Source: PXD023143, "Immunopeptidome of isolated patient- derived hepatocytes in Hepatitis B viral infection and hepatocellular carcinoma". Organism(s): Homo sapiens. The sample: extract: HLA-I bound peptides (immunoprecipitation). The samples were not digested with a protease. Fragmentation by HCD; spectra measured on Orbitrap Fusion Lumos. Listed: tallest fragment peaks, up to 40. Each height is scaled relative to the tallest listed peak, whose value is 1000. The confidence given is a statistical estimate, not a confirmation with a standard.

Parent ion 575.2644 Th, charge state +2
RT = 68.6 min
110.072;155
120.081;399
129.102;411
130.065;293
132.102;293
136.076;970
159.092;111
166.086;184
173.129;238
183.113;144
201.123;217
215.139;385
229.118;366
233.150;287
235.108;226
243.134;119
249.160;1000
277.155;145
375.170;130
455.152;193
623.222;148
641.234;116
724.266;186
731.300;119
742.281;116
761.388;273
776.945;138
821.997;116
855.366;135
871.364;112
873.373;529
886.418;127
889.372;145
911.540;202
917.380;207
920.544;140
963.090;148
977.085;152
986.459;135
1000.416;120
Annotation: 132.102 y1 +L, 233.150 y2 +T, 873.373 y7, 986.459 y8 +I, 277.155 b2 +YI, 731.300 b6, 917.380 b7 +W, 215.139 y2-H2O, 855.366 y7-H2O, 1000.416 b8-H2O, 249.160 a2, 201.123 int ID-CO, 229.118 int ID, 455.152 int DDHS, 110.072 imm. H, 136.076 imm. Y, 159.092 imm. W
Best match: YIDDHSWTL (99%)
Modified residues: none
Mass error: +0.4 ppm
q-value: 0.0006
Source protein: Growth factor receptor-bound protein 14 (GRB14, Q14449)
Residues: 143-151
Taxon: Homo sapiens
Order not fixed by the main ion series: D3-S6